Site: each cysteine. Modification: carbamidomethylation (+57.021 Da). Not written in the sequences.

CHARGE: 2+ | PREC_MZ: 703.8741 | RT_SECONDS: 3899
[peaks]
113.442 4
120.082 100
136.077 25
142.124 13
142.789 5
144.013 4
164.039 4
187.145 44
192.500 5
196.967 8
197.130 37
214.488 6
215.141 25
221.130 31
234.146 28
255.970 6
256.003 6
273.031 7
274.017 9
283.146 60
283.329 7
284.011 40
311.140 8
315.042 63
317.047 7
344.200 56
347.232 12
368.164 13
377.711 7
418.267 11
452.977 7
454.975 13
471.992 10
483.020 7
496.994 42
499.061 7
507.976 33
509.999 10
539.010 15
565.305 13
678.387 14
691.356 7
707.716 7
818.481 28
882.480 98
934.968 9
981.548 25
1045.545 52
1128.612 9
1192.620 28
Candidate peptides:
  LTFYGFLM[Oxidation]ALSK (very strong)
Modifications: oxidation on M8
Monoisotopic mass: 1405.7316 Da
Precursor mass error: +1.5 ppm
Share of listed intensity explained: 63%
Cleavages seen: 8 of 11
Protein: Centriolar satellite-associated tubulin polyglutamylase complex regulator 1 (CSTPP1, Q9H6J7)
Location: 233-244
Species: Homo sapiens
Observed mass: 1405.734 Da
Annotation:
- F immonium, 120.082
- Y immonium, 136.077
- a2, 187.145
- b2-H2O, 197.130
- b2, 215.141
- y2, 234.146
- internal-FY-CO, 283.146
- internal-FY, 311.140
- b3-H2O, 344.200
- y3, 347.232
- internal-FYG, 368.164
- y4, 418.267
- y5, 565.305
- y6, 678.387
- y8-CH4SO, 818.481
- y8, 882.480
- y9-CH4SO, 981.548
- y9, 1045.545
- y10-CH4SO, 1128.612
- y10, 1192.620

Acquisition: The sample was obtained from Homo sapiens. The proteins underwent trypsin digestion. The fragments were produced by HCD.